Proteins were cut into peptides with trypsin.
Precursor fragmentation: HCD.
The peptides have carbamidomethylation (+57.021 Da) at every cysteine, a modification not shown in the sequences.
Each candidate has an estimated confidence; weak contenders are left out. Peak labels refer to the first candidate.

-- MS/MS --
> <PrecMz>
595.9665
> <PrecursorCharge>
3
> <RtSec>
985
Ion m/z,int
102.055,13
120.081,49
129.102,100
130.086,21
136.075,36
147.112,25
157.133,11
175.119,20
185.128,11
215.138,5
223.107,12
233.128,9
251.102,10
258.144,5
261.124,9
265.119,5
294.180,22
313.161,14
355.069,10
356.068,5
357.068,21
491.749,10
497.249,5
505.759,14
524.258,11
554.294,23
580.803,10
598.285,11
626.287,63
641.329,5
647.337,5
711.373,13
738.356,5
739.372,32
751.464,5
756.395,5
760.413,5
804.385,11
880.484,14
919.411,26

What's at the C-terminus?
K, lysine.

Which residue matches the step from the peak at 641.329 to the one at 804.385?
The residue mass of tyrosine (Y) is 163.063, which matches the gap of 163.056.

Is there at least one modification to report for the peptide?
Yes, the peptide bears carbamylation on the N-terminus and deamidation on Q1.

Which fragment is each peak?
129.102 y1-H2O, 626.287 b5, 120.081 imm. F, 136.075 imm. Y, 739.372 b6, 919.411 y7, 147.112 y1, 554.294 y4, 294.180 y2, 130.086 y1-NH3, 711.373 a6, 102.055 imm. E, 223.107 internal YS-CO, 524.258 y8^2, 804.385 y6, 491.749 b8^2, 251.102 internal YS, 580.803 y9^2, 233.128 internal PY-CO, 261.124 internal PY, 641.329 y5, 497.249 b4

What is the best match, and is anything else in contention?
* [Carbamyl]-Q[Deamidated]RPAEIKDYSPYFK - 0.99